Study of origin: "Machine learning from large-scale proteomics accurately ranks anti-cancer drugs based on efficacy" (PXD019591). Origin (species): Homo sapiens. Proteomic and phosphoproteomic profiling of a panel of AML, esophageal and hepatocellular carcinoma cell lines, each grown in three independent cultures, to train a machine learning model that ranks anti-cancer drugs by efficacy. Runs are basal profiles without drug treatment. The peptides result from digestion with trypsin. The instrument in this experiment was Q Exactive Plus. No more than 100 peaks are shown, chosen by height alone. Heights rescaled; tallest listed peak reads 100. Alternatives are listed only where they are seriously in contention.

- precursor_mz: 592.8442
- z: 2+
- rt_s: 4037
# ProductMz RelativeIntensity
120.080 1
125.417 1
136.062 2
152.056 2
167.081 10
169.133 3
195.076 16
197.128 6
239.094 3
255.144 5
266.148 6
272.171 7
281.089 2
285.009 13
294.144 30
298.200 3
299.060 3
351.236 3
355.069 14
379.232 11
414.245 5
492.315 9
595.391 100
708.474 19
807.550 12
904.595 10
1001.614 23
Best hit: LS(+79.97)PVIPLIPR, probability 99%
Calculated monoisotopic mass: 1183.6730 Da
Precursor error: +0.7 ppm
Matched intensity: 59%
Bonds covered: 5 of 9
Protein match: Histone-lysine N-methyltransferase 2D (KMT2D, O14686)
Protein positions: 4737-4746
Observed mass: 1183.674 Da
Termini: one end was not made by the enzyme
Residues the ladder does not order: L1-S2, P6-I8, P9-R10
Assigned peaks:
169.13  internal PV-CO
197.13  internal PV
255.14  y2-NH3
272.17  y2
281.09  b2
298.20  y5^2
379.23  b4-H3PO4
492.32  b5-H3PO4
595.39  y5
708.47  y6
807.55  y7
904.60  y8